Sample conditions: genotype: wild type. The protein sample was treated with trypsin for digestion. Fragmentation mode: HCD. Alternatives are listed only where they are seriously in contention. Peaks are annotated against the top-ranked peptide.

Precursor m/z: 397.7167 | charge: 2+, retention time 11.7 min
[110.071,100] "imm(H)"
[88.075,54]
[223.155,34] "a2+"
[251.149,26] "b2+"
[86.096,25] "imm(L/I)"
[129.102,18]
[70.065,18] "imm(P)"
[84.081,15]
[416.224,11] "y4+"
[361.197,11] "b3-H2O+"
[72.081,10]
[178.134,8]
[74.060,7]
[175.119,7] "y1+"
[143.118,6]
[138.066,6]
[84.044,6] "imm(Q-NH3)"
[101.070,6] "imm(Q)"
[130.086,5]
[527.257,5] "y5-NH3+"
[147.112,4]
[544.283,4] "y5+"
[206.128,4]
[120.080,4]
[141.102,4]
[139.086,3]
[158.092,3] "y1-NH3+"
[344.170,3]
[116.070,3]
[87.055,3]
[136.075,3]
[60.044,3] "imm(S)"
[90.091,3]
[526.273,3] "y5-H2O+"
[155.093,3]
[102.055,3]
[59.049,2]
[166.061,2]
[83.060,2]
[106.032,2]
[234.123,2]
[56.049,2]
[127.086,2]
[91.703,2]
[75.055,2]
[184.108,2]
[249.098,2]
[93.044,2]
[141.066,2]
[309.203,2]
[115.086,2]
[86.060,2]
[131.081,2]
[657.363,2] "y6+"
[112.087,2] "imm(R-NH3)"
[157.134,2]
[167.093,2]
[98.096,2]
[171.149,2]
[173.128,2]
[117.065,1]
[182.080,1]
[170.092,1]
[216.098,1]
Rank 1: HLQPSGR, probability 95%
Formula: C33H55N13O10
Theoretical neutral mass: 793.4195 Da
Error: -0.8 ppm
Bonds covered: 4 of 6
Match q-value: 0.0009